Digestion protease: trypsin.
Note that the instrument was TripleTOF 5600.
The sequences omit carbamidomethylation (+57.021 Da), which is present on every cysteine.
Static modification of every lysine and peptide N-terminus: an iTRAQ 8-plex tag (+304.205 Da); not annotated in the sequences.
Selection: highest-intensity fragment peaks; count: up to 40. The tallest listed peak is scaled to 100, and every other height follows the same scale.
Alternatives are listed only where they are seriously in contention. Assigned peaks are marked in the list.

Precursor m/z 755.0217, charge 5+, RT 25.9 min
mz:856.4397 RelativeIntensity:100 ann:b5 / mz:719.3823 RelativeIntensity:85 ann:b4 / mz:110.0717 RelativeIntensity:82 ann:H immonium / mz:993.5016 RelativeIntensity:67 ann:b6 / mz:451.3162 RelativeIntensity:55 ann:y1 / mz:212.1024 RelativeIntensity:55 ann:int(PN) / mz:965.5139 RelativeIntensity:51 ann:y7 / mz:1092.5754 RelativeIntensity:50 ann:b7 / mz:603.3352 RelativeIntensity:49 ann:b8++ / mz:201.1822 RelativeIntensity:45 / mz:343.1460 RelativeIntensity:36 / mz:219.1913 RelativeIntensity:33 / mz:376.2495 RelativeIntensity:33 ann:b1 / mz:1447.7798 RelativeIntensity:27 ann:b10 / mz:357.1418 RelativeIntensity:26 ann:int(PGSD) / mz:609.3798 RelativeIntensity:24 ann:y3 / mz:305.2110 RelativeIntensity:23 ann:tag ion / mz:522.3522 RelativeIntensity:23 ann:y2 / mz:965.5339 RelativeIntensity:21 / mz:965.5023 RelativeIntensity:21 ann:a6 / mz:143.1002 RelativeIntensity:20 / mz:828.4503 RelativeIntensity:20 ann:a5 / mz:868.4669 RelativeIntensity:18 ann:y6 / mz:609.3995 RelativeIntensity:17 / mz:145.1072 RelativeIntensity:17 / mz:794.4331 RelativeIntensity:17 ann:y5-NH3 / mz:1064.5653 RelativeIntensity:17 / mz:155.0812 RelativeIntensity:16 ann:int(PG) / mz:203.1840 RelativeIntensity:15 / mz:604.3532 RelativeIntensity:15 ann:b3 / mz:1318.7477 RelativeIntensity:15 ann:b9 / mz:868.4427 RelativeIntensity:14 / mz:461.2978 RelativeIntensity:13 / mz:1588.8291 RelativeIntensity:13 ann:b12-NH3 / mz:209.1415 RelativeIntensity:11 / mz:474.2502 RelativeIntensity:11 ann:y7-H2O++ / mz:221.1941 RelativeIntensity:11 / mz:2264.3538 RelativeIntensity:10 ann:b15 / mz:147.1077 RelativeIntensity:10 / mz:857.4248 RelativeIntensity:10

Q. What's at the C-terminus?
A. Lysine (K)

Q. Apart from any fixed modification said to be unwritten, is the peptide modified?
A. Yes. The peptide carries the following: deamidation on N3.

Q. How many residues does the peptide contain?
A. 27 residues.

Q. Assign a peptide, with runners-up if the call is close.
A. ALN(+0.98)DHHVLLEGTLLKPNMVTPGSDSAK
Reliability: 0.95

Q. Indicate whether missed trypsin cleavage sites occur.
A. It has none.